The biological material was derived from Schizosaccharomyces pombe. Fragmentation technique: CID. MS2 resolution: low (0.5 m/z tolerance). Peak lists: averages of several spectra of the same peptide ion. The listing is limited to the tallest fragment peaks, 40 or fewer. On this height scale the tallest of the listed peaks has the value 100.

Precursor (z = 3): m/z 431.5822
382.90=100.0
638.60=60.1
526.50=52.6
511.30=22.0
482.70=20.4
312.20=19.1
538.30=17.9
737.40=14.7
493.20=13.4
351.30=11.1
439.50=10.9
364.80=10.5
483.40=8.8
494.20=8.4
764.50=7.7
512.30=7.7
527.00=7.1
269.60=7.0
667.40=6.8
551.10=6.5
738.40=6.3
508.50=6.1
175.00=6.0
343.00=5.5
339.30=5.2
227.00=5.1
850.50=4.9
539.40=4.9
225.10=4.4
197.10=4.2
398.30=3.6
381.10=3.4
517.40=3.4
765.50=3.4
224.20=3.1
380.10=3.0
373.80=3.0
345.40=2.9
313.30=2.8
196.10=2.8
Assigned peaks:
175.00,y1 +R
312.20,y2 +H
538.30,y4 +LL
667.40,y5 +E
764.50,y6 +P
382.90,y6++
439.50,y7++ +L
526.50,y9++ +SS
351.30,y9+++
224.20,b2-H2O
225.10,b2-NH3
398.30,b4-H2O
511.30,b5-H2O
737.40,b7-H2O
850.50,b8-H2O
539.40,y4 iso1
765.50,y6 iso1
Best candidate: QLSSLPELLHR (99%)
Calculated monoisotopic mass: 1291.7248 Da
Explained intensity: 59%
Backbone bonds with an ion: 7 of 10
Source protein: Putative D-3-phosphoglycerate dehydrogenase (SPCC364.07, P87228)
Species: Schizosaccharomyces pombe